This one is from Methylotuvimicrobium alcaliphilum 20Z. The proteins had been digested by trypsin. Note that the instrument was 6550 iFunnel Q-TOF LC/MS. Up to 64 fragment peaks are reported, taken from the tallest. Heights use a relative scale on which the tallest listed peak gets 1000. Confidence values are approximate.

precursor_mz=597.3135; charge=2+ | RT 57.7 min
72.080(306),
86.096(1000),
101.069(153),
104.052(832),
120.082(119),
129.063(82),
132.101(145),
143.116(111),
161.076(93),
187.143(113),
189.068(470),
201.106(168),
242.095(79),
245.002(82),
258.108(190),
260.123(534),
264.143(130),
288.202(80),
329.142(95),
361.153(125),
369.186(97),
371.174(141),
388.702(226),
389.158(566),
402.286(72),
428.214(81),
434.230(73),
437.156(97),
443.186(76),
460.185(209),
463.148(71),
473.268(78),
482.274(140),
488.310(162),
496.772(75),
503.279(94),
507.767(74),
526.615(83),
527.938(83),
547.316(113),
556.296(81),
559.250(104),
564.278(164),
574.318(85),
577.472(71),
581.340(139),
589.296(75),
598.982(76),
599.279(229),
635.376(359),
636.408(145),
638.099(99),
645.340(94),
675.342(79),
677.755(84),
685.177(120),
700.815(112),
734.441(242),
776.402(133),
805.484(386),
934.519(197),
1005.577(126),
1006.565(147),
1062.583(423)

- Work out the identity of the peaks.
  72.080 [Imm-V]; 86.096 [Imm-L/I]; 104.052 [Imm-M]; 120.082 [Imm-F]; 161.076 [a2]; 189.068 [b2]; 242.095 [b3-H2O]; 258.108 [int(GAE)]; 329.142 [int(GAEA)]; 460.185 [b5]; 488.310 [y4]; 503.279 [y9²⁺]; 559.250 [b6]; 635.376 [y5]; 734.441 [y6]; 805.484 [y7]; 934.519 [y8]; 1005.577 [y9]; 1062.583 [y10]

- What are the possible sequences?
  MGAEAVFDLLK (0.99)

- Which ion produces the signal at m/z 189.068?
  The signal at m/z 189.068 is annotated b2: the first 2 residues (MG), charge 1+.

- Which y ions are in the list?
  y4, y5, y6, y7, y8, y9 and y10.